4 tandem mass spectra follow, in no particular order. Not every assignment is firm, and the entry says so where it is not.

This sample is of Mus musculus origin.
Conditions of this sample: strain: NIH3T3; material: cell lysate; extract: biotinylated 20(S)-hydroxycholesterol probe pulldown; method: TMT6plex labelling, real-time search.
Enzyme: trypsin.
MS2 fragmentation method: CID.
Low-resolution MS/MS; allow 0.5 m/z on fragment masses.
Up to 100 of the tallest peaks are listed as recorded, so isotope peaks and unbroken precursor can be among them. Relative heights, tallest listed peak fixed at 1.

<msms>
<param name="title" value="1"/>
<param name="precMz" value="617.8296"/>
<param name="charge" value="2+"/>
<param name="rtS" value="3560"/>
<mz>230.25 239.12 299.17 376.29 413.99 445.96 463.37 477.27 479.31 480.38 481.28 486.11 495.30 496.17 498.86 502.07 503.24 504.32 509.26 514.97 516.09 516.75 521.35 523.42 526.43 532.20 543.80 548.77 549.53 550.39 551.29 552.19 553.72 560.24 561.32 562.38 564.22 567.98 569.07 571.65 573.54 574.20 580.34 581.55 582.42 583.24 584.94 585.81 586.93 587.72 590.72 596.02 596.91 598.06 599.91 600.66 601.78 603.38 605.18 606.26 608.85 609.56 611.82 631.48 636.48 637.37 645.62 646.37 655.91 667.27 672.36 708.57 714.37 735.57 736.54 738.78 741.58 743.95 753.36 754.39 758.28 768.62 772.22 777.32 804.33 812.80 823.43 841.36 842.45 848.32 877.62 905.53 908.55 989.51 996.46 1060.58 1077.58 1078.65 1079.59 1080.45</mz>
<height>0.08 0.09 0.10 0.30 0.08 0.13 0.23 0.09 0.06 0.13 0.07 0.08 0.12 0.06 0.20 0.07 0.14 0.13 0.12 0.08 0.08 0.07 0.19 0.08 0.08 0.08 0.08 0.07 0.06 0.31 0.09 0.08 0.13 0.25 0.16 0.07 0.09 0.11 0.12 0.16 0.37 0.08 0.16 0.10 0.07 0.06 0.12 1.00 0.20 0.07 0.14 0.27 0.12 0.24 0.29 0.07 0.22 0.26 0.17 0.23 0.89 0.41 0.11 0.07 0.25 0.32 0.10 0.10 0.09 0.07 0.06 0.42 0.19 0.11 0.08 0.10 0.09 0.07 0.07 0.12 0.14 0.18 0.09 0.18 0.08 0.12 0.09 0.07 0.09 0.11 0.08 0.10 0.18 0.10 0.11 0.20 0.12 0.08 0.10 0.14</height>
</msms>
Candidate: YYSIASSSK[TMT6plex]
Confidence: confident, 99%
PTMs: a TMT 6/10/11-plex tag on K9
Peaks accounted for: 299.17 -> a2, 376.29 -> y1, 463.37 -> y2, 509.26 -> b4-H2O, 550.39 -> y3, 551.29 -> y3 isotope, 580.34 -> b5-H2O, 608.85 -> prec-H2O²⁺, 637.37 -> y4, 667.27 -> b6-H2O, 708.57 -> y5, 754.39 -> b7-H2O, 841.36 -> b8-H2O, 908.55 -> y7

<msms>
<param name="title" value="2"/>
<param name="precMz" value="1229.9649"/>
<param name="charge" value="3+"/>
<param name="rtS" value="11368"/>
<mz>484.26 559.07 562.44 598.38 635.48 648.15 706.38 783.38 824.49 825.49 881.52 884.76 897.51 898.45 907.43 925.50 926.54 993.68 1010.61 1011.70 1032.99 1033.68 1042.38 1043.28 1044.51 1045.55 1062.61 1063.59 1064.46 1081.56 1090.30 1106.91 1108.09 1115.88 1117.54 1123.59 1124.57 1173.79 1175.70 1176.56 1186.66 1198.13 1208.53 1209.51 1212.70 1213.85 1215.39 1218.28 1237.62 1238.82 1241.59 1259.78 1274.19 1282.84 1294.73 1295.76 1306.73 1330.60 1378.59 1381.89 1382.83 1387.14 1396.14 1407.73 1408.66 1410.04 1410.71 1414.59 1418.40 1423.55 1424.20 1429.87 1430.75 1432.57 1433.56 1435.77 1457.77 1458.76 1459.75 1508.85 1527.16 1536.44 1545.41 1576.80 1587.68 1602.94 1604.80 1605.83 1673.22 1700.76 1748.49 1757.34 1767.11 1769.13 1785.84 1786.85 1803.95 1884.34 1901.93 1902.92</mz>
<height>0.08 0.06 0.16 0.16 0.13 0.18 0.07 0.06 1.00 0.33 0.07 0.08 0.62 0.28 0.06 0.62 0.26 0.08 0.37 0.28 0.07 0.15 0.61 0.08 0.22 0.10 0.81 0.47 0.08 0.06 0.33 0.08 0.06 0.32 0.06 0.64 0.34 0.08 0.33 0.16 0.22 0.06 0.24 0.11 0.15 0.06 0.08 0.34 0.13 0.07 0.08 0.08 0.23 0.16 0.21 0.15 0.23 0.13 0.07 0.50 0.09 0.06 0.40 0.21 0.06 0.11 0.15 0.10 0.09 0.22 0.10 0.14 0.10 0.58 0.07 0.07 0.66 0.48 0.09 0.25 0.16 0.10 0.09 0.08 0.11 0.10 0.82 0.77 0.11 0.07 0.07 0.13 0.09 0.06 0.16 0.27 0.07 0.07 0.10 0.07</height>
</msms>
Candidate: [TMT6plex]-LYEFDLINGYFPTVNYTTMIHTPENPVIR with an M+1 precursor
Confidence: likely, 65%
Lower-ranked matches: [TMT6plex]-LYEFDLIN[Deamidated]GYFPTVNYTTMIHTPENPVIR, unlikely, 20%; [TMT6plex]-LYEFDLINGYFPTVN[Deamidated]YTTMIHTPENPVIR, unlikely, 10%
A deamidated peptide is hard to tell from a heavier isotope of the unmodified one.
Peaks accounted for, assuming the first: 484.26 -> y4, 562.44 -> b7²⁺, 598.38 -> y5, 635.48 -> b3, 824.49 -> y7, 825.49 -> y7 isotope, 897.51 -> b5, 898.45 -> b5 isotope, 907.43 -> y8-H2O, 925.50 -> y8, 926.54 -> y8 isotope, 993.68 -> y17²⁺, 1010.61 -> b6, 1011.70 -> b6 isotope, 1042.38 -> y18²⁺, 1044.51 -> y9-H2O, 1062.61 -> y9, 1063.59 -> y9 isotope, 1090.30 -> b16²⁺, 1115.88 -> y19²⁺ or y28³⁺, 1123.59 -> b7, 1124.57 -> b7 isotope, 1175.70 -> y10, 1176.56 -> y10 isotope, 1237.62 -> b8, 1238.82 -> b8 isotope, 1282.84 -> y22²⁺, 1294.73 -> b9, 1295.76 -> b9 isotope, 1306.73 -> y11, 1381.89 -> b21²⁺, 1396.14 -> y24²⁺, 1407.73 -> y12, 1408.66 -> y12 isotope, 1432.57 -> b22²⁺, 1457.77 -> b10, 1458.76 -> b10 isotope, 1508.85 -> y13, 1527.16 -> y26²⁺, 1536.44 -> b24-H2O²⁺, 1545.41 -> b24²⁺, 1576.80 -> a11, 1604.80 -> b11, 1605.83 -> b11 isotope, 1673.22 -> y28²⁺, 1757.34 -> b28²⁺, 1785.84 -> y15, 1901.93 -> b14, 1902.92 -> b14 isotope

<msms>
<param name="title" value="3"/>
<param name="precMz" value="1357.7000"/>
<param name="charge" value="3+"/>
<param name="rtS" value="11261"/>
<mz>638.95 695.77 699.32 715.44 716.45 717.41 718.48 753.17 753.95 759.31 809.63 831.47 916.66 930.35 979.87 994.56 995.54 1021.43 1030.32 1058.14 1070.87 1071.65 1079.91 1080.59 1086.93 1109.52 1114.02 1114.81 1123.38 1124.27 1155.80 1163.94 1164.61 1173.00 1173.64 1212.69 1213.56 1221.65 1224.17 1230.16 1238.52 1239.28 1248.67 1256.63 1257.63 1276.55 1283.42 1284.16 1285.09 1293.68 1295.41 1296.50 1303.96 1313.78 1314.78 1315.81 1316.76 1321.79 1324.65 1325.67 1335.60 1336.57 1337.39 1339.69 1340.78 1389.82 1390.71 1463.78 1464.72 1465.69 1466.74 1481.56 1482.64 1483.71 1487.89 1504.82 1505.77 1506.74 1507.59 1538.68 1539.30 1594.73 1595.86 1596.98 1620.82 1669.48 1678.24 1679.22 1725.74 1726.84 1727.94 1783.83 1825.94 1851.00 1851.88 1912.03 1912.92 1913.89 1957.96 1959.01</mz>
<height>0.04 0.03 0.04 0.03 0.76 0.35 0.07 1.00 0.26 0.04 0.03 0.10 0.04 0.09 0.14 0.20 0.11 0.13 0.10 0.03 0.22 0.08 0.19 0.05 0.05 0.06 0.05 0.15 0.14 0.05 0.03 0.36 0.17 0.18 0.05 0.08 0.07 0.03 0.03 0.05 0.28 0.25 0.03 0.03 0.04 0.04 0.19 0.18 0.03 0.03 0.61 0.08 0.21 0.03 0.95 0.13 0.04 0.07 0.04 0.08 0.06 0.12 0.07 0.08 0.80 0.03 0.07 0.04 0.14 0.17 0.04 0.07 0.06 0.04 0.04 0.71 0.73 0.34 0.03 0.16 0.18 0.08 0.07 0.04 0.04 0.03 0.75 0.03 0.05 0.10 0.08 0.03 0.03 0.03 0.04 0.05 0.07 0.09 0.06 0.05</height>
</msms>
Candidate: [TMT6plex]-YC[Carbamidomethyl]VRPN[Deamidated]SGIIDPGSIVTVSVMLQPFDYDPNEK[TMT6plex] with an M+1 precursor
Confidence: probable, 90%
PTMs: a TMT 6/10/11-plex tag on the N-terminus, carbamidomethylation on C2, deamidation on N6 and a TMT 6/10/11-plex tag on K32
Peaks accounted for: 716.45 -> y4, 717.41 -> y4 isotope, 753.17 -> b11²⁺, 831.47 -> y5, 979.87 -> b16²⁺, 994.56 -> y6, 995.54 -> y6 isotope, 1079.91 -> b18²⁺, 1109.52 -> y7, 1114.81 -> b19-H2O²⁺, 1123.38 -> b19²⁺, 1164.61 -> b8, 1173.00 -> b20²⁺, 1238.52 -> b21²⁺ or y8-H2O, 1256.63 -> y8, 1283.42 -> y21²⁺, 1295.41 -> b22²⁺, 1335.60 -> y9-H2O, 1336.57 -> y9-NH3, 1337.39 -> y9-NH3 isotope, 1340.78 -> y22²⁺, 1390.71 -> b10, 1463.78 -> y10-H2O, 1464.72 -> y10-NH3, 1505.77 -> b11, 1506.74 -> b11 isotope, 1538.68 -> b26²⁺, 1594.73 -> y11, 1595.86 -> y11 isotope, 1678.24 -> b28²⁺, 1725.74 -> y12, 1726.84 -> b29²⁺, 1912.03 -> y14, 1912.92 -> y14 isotope

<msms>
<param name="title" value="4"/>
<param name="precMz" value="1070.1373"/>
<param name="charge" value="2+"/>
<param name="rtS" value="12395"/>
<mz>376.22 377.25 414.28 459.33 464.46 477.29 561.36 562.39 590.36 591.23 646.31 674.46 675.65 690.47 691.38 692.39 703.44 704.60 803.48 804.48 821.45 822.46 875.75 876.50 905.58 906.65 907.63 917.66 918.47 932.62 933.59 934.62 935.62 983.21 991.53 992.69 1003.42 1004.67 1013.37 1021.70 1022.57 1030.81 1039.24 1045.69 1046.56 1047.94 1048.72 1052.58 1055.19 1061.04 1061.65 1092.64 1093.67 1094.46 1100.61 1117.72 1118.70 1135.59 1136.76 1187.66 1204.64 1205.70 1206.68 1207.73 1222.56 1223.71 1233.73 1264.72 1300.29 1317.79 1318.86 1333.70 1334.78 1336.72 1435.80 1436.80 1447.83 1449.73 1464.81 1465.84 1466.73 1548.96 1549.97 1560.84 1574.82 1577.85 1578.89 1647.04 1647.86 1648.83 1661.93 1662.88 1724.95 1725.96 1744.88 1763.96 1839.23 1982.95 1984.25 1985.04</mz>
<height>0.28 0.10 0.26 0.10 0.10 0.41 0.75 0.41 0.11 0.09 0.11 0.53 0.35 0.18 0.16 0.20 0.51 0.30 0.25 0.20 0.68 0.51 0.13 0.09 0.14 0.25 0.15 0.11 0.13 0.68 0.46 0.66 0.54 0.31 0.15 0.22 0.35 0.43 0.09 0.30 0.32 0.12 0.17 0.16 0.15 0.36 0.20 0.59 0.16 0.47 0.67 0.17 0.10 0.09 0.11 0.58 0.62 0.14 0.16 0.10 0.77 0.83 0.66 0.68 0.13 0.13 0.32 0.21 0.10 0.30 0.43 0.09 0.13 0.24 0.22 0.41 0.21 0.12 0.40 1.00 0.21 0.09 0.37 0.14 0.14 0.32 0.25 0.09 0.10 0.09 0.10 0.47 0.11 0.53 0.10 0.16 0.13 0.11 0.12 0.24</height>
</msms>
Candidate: [TMT6plex]-AIFIFLSNAGGDLITK[TMT6plex] with an M+1 precursor
Confidence: confident, 98%
PTMs: a TMT 6/10/11-plex tag on the N-terminus and a TMT 6/10/11-plex tag on K16
Peaks accounted for: 376.22 -> y1, 377.25 -> y1 isotope, 414.28 -> b2, 459.33 -> y2-H2O, 477.29 -> y2, 561.36 -> b3, 590.36 -> y3, 674.46 -> b4, 703.44 -> y4, 704.60 -> y4 isotope, 803.48 -> b5-H2O, 821.45 -> b5, 906.65 -> a6, 932.62 -> y7, 933.59 -> y7 isotope, 934.62 -> b6, 1003.42 -> y8, 1021.70 -> b7, 1100.61 -> y9-NH3, 1117.72 -> y9, 1135.59 -> b8, 1187.66 -> y10-NH3, 1204.64 -> y10, 1317.79 -> y11, 1435.80 -> b12, 1447.83 -> y12-NH3, 1464.81 -> y12, 1548.96 -> b13, 1560.84 -> y13-NH3, 1577.85 -> y13, 1578.89 -> y13 isotope, 1661.93 -> b14, 1724.95 -> y14, 1744.88 -> b15-H2O